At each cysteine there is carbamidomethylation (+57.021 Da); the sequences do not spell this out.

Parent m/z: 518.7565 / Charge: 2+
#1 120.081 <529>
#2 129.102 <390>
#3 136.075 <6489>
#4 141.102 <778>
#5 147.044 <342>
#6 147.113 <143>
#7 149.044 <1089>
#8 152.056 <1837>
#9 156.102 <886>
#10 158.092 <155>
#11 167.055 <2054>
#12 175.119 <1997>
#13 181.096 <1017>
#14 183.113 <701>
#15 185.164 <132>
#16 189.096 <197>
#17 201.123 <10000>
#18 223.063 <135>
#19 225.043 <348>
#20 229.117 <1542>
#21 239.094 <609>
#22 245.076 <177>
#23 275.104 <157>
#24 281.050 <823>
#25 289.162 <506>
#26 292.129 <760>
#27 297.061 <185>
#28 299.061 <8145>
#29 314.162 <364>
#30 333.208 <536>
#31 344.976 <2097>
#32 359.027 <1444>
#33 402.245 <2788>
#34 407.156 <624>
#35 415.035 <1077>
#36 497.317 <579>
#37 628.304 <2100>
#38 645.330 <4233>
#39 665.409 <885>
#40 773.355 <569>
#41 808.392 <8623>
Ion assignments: [(175.12, "y1 +R"), (289.16, "y2 +N"), (402.25, "y3 +L"), (645.33, "y5 +QD"), (808.39, "y6 +Y"), (229.12, "b2 +DI"), (158.09, "y1-NH3"), (628.30, "y5-NH3"), (314.16, "y5-H2O(2+)"), (201.12, "a2"), (292.13, "int YQ"), (407.16, "int YQD"), (136.08, "imm Y")]
Suggested sequence: DIYQDLNR - very high, 99%
PTMs: none | Formula: C44H69N13O16 | Theoretical neutral mass: 1035.4985 Da | Cleavages seen: 5 of 7 | Species: Homo sapiens | Neutral mass: 1035.498 Da | Order not fixed by the main ion series: D1-I2, Q4-D5

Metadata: The sample was sourced from Homo sapiens. Sample conditions: material: cancer cell line. The digesting enzyme was trypsin. The spectra were recorded on Q Exactive Plus.